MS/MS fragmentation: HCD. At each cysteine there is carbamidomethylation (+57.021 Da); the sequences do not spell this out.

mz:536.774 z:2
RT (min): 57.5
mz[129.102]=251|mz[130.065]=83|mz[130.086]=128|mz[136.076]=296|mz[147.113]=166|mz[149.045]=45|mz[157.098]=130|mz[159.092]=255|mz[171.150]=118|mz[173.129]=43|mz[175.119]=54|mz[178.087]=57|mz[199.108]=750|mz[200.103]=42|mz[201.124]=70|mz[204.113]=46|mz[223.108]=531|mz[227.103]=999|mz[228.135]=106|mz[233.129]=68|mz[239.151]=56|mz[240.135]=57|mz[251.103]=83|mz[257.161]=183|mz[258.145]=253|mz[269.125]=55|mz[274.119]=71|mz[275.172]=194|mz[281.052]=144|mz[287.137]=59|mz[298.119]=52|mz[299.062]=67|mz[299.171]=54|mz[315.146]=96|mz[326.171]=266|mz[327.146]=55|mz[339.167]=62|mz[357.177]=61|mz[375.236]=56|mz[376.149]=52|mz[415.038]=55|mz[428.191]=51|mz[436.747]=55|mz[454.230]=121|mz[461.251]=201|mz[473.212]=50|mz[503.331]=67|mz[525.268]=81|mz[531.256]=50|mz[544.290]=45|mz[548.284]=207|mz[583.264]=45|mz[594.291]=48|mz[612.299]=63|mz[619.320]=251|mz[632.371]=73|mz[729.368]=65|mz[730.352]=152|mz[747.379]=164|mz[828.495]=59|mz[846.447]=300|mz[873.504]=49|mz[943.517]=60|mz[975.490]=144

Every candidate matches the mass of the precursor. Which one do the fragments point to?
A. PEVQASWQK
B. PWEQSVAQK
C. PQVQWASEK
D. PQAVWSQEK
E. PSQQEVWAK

Select A (PEVQASWQK). Matched b and y ions by option: 13 for A, 3 for B, 2 for C, 3 for D and 2 for E.

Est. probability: 99%
Assigned peaks:
129.102 y1-H2O
130.086 y1-NH3
147.113 y1
159.092 W immonium
199.108 a2
200.103 internal QA
227.103 b2
228.135 internal VQ
257.161 y2-H2O
258.145 y2-NH3
269.125 internal QAS-H2O
274.119 internal SW
275.172 y2
287.137 internal QAS
299.171 internal VQA
315.146 internal WQ
326.171 b3
339.167 internal EVQ-H2O
357.177 internal EVQ
454.230 b4
461.251 y3
473.212 internal QASW
525.268 b5
531.256 y4-NH3
548.284 y4
594.291 b6-H2O
612.299 b6
619.320 y5
729.368 y6-H2O
730.352 y6-NH3
747.379 y6
846.447 y7
975.490 y8